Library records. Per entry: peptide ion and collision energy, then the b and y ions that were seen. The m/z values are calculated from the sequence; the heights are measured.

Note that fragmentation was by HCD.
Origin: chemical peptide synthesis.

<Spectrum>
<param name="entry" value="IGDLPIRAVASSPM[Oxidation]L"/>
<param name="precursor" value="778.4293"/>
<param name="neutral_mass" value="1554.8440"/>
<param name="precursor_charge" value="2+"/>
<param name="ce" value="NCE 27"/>
<mass_to_charge>171.1128 279.1373 286.1397 376.1901 399.2238 463.2221 468.2873 496.2766 503.8058 547.3218 550.2542 579.3210 590.8379 609.3607 621.2913 635.8630 639.3643 712.8820 720.3597 765.4617 791.3968 836.4988 935.5673 947.4979 1006.6044 1060.5819 1093.6365 1157.6348 1180.6685 1270.7188 1277.7212 1385.7457 1424.7566 1442.7672</mass_to_charge>
<intensity>1 8 17 100 6 14 1 1 2 2 3 2 2 1 5 1 1 6 1 3 1 3 17 2 29 1 20 16 67 1 1 1 1 1</intensity>
<label>"b2" "y2" "b3" "y3" "b4" "y4" "b9^2" "b5" "b10^2" "b11^2" "y5" "y11^2" "b12^2" "b6" "y6" "y12^2" "b13^2" "b14^2" "y7" "b7" "y8" "b8" "b9" "y9" "b10" "y10" "b11" "y11" "b12" "y12" "b13" "y13" "b14" "y14"</label>
</Spectrum>

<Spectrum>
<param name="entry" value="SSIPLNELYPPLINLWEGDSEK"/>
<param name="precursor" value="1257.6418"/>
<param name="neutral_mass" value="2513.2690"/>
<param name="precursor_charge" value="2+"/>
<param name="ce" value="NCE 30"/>
<mass_to_charge>147.1128 288.1554 363.1874 385.2082 535.2358 664.2784 741.3777 749.3828 850.3577 854.4618 1017.5251 1077.4847 1114.0677 1114.5779 1190.5688 1303.6528 1400.7056 1497.7584 1660.8217 1773.9058 1902.9484</mass_to_charge>
<intensity>1 1 3 2 6 5 5 6 6 3 3 8 1 3 4 2 6 100 12 3 2</intensity>
<label>"y1" "b3" "y3" "b4" "y5" "y6" "b7" "y13^2" "y7" "b8" "b9" "y9" "y19^2" "b10" "y10" "y11" "y12" "y13" "y14" "y15" "y16"</label>
</Spectrum>

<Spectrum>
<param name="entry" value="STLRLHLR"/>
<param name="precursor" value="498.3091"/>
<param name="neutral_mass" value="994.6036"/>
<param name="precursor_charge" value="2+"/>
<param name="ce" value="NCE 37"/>
<mass_to_charge>175.1190 189.0870 288.2030 354.7112 404.2692 411.2532 425.2619 458.2722 538.3460 571.3562 708.4152 821.4992</mass_to_charge>
<intensity>100 21 16 14 3 3 21 15 38 8 42 18</intensity>
<label>"y1" "b2" "y2" "b6^2" "y6^2" "b7^2" "y3" "b4" "y4" "b5" "b6" "b7"</label>
</Spectrum>